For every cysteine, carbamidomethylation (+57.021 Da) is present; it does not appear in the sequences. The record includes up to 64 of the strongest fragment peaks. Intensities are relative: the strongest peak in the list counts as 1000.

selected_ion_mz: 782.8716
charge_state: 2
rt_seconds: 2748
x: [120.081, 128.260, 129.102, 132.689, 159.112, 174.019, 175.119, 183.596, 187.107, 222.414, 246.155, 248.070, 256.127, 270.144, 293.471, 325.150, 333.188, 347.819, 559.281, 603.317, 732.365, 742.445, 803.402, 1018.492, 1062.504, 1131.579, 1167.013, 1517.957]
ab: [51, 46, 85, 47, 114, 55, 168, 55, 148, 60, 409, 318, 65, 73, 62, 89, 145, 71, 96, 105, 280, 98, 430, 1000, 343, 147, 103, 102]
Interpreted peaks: y1 +R 175.12; y3 +AS 333.19; y6 +NGV 603.32; y7 +E 732.37; y8 +A 803.40; y10 +SQ 1018.49; y11 +I 1131.58; b2 +SV 187.11; b3-H2O 256.13; a2 159.11; int. SC 248.07
Putative peptide: SVSCISQAENGVASR
Certainty: almost certain, 99%
Modified residues: only the fixed ones
Monoisotopic mass: 1563.7311 Da
Error: -1.6 ppm
Cleavages seen: 8 of 14
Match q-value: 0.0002
Precursor neutral mass: 1563.729 Da
Stretches of unproven order: S1-V2, S3-C4, S6-Q7, N10-V12, A13-S14

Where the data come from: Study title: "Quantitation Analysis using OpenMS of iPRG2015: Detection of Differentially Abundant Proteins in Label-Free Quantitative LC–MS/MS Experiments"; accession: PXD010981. Source species: Saccharomyces cerevisiae. Experimental condition: strain: S288c (ATCC 204508); material: tryptic digest of whole cells with spiked-in protein digests; spike-in mixture: sample 1. Proteins were cut into peptides with trypsin. Note that the data were acquired on Q Exactive with HCD fragmentation.